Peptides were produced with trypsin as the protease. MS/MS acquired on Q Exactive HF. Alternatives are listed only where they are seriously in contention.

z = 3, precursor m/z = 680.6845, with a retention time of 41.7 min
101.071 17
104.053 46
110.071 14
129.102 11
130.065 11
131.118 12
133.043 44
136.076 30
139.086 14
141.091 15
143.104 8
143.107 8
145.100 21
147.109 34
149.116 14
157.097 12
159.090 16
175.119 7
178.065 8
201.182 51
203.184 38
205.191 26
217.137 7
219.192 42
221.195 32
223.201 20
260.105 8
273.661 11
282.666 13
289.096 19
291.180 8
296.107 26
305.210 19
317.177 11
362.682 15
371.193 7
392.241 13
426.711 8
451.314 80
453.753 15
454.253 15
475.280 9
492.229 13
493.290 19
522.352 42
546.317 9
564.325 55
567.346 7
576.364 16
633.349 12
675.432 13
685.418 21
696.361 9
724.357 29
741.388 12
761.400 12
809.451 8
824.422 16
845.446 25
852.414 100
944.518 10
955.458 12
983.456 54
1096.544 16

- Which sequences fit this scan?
  (+304.21)-STAC(+57.02)QMLVC(+57.02)YAK(+304.21) (secure, 99%)

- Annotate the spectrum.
  101.071	imm Q
104.053	imm M
133.043	imm C(cam)
136.076	imm Y
260.105	int(QM)
289.096	int(C(+57.02)Q)
305.210	cleaved tag
392.241	b1
451.314	y1
475.280	b2-H2O
493.290	b2
522.352	y2
546.317	b3-H2O
564.325	b3
685.418	y3
696.361	a4
724.357	b4
824.422	a5
845.446	y4
852.414	b5
944.518	y5
955.458	a6
983.456	b6
1096.544	b7

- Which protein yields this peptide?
  Importin-5 (IPO5, A0A452F3M1), residues 679 to 690 (shared; other genes: 6).

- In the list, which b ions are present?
  b1, b2, b3, b4, b5, b6 and b7.

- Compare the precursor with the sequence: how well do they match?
  We calculate m/z 680.6894, so the error is -7.2 ppm.

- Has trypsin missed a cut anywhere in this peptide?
  No site was missed.